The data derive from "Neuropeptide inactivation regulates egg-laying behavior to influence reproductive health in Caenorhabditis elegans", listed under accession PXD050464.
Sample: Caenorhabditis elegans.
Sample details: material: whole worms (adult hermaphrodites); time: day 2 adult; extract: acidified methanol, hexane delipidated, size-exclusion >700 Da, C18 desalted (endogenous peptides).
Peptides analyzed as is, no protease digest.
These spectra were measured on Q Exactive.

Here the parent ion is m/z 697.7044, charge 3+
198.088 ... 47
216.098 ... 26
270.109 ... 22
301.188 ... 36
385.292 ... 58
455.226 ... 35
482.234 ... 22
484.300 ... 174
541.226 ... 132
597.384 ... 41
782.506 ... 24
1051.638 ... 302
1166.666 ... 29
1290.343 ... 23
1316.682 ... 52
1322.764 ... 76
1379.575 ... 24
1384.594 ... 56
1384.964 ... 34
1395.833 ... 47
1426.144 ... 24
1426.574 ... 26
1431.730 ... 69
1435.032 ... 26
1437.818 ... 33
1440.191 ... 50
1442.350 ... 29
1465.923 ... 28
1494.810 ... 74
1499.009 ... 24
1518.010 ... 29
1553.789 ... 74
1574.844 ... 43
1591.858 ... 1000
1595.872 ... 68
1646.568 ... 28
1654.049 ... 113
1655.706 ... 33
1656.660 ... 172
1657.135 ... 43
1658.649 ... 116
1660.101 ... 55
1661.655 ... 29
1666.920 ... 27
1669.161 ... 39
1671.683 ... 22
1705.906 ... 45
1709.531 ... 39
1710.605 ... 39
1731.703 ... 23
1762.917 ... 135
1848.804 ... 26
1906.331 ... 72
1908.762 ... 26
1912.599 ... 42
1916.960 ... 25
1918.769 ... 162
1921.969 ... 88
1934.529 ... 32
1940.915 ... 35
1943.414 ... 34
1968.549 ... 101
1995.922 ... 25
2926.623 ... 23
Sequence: GTGLGNPGDGVDPATGKLPGGRV-[-0.9840] (0.99)
Mass error: +2.2 ppm | Intensity explained: 49% | From protein: Uncharacterized protein (CELE_F15E6.10, Q4R130) | Location: 43-65 | Protein's organism: Caenorhabditis elegans | Order not shown by the fragments: G1-G3, G8-D9, G10-V11, P13-T15, G16-K17, P19-V23
Explained peaks: 198.088 (b3-H2O), 216.098 (b3), 270.109 (int PGD), 482.234 (b6-H2O), 484.300 (y5), 541.226 (int PGDGVD), 597.384 (y6), 782.506 (y8), 1051.638 (y11), 1166.666 (y12), 1322.764 (y14), 1494.810 (y16), 1574.844 (y17-NH3), 1591.858 (y17), 1705.906 (y18), 1762.917 (y19)